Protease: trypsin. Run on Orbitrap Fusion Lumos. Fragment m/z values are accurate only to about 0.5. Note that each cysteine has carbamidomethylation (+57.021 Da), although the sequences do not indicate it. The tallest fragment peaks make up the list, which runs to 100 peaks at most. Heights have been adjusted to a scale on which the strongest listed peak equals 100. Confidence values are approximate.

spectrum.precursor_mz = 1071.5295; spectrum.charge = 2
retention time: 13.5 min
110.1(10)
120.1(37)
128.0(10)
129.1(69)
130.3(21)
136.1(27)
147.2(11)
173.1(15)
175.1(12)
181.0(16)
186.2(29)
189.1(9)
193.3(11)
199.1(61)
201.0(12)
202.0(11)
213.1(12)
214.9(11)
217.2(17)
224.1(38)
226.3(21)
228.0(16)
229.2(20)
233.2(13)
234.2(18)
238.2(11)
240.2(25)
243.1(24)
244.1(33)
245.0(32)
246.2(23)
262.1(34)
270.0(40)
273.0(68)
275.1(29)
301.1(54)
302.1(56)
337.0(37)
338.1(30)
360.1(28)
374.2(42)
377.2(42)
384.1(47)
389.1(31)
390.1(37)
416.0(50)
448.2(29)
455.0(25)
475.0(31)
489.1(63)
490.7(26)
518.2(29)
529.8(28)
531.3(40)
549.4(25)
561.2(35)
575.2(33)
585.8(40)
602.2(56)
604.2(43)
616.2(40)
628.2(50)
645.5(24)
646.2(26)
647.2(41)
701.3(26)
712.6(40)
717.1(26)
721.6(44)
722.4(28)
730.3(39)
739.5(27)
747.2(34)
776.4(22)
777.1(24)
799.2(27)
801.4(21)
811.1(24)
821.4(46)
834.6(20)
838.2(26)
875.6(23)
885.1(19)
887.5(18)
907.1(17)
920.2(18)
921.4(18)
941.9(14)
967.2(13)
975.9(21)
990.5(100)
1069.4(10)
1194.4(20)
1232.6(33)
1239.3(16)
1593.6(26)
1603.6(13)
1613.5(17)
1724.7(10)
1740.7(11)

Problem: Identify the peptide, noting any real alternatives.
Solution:
- ESANFDFVLEPYKLENAR - firm, 99%

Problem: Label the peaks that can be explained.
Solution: F immonium (120.1); Y immonium (136.1); y1 (175.1); a2 (189.1); b2-H2O (199.1); b2 (217.2); y2-H2O (228.0); b3-H2O (270.0); y3 (360.1); b4-H2O (384.1); y4 (489.1); b5 (549.4); y5 (602.2); b6-H2O (646.2); b6-NH3 (647.2); y6 (730.3); b7 (811.1); y8 (990.5); y10 (1232.6); y13 (1593.6); y14 (1740.7)